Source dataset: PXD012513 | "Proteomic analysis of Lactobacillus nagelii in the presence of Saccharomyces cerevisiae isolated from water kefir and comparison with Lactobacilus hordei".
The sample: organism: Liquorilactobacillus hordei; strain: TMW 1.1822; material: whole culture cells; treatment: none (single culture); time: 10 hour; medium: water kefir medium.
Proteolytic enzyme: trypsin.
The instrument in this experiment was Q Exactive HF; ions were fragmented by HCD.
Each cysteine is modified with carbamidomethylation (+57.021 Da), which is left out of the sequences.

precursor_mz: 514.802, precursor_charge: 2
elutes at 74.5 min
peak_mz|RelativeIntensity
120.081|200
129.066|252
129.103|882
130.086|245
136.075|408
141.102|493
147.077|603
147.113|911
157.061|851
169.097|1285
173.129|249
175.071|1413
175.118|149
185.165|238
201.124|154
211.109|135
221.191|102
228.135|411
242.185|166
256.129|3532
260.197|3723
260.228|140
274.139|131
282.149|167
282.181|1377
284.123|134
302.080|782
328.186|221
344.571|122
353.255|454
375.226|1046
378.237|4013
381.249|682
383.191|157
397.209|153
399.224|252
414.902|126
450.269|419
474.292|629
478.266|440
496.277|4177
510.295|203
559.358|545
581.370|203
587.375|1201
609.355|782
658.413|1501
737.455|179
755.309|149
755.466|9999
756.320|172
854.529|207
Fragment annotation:
mz,ion
147.113,y(1)
260.197,y(2)
375.226,y(3)
474.292,y(4)
587.375,y(5)
658.413,y(6)
755.466,y(7)
378.237,y(7) 2+
854.529,y(8)
175.071,b(2)
274.139,b(3)
129.103,y(1)-H2O
130.086,y(1)-NH3
242.185,y(2)-H2O
737.455,y(7)-H2O
157.061,b(2)-H2O
256.129,b(3)-H2O
147.077,a(2)
141.102,internal PA-CO
169.097,internal PA
282.181,internal PAL
328.186,internal LVD
381.249,internal VPAL
399.224,internal ALVD
496.277,internal PALVD
Potential peptides:
- SSVPALVDIK (99%)
Theoretical neutral mass: 1027.5914 Da
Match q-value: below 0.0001
Source protein: Glutathione S-transferase (BSQ50_11765, A0A3S6QYZ9)
Organism: Liquorilactobacillus nagelii